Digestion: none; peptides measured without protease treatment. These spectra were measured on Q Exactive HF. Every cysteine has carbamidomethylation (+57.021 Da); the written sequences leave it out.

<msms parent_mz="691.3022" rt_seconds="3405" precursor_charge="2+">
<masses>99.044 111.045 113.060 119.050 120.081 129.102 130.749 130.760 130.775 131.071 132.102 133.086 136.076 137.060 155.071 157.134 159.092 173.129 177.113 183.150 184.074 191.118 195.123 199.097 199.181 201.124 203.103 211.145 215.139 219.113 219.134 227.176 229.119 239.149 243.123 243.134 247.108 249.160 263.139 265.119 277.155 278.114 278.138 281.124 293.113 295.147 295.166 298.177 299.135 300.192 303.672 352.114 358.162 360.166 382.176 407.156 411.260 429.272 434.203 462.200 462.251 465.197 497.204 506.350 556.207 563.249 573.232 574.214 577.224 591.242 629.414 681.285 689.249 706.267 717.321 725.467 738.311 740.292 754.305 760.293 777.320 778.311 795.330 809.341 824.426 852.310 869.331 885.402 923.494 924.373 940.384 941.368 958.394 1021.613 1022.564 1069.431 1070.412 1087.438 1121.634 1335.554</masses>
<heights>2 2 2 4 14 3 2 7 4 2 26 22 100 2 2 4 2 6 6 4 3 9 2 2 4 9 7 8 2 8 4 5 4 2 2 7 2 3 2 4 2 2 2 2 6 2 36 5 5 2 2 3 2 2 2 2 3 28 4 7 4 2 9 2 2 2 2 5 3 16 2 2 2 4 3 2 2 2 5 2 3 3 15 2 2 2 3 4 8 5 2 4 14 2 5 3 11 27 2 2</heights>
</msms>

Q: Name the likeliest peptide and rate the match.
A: FAYDPSNYEYL
P(correct): 99%

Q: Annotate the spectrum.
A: F immonium at 120.081 | y1 at 132.102 | Y immonium at 136.076 | a2 at 191.118 | b2 at 219.113 | int YE-CO at 265.119 | y2-H2O at 277.155 | int NY at 278.114 | int PSN-H2O at 281.124 | int YE at 293.113 | y2 at 295.166 | int PSN at 299.135 | b3 at 382.176 | int NYE at 407.156 | int PSNY at 462.200 | b4 at 497.204 | int PSNYE at 591.242 | b6 at 681.285 | int PSNYEY at 754.305 | b7-H2O at 777.320 | b7-NH3 at 778.311 | b7 at 795.330 | y7 at 885.402 | b8-H2O at 940.384 | b8-NH3 at 941.368 | b8 at 958.394 | b9-H2O at 1069.431 | b9-NH3 at 1070.412 | b9 at 1087.438

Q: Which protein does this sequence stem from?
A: Armadillo repeat-containing protein 7 (ARMC7, Q9H6L4), residues 43 to 53.